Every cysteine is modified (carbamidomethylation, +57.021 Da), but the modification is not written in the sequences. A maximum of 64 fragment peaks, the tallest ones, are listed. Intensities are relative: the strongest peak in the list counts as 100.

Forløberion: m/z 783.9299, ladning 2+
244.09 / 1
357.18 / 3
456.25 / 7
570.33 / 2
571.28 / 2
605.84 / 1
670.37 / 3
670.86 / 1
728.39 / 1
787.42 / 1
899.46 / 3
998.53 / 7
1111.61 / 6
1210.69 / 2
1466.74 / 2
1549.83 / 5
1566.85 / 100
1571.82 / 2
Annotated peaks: b3 at 357.18 | b4 at 456.25 | y5 at 571.28 | y10²⁺ at 605.84 | y11²⁺ at 670.37 | y7 at 899.46 | y8 at 998.53 | y9 at 1111.61 | y10 at 1210.69 | prec at 1566.85
Interpretation: LNEVIVNK(hib)SHEAK (confidence 85%); or none of these (confidence 15%)
Modified residues: hydroxyisobutyrylation on K8; Elemental formula: C68H115N19O23; Intensity explained: 90%; Residues whose order the peaks leave open: L1-N2, N7-K8, S9-K13

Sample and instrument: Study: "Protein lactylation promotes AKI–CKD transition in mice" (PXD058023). Sample source (organism): Mus musculus. Experimental condition: material: kidney. Peptides were generated by digestion with trypsin. Spectra were acquired on timsTOF Pro. The peak lists were processed by MaxQuant, which moves fragments of known charge to their 1+ m/z.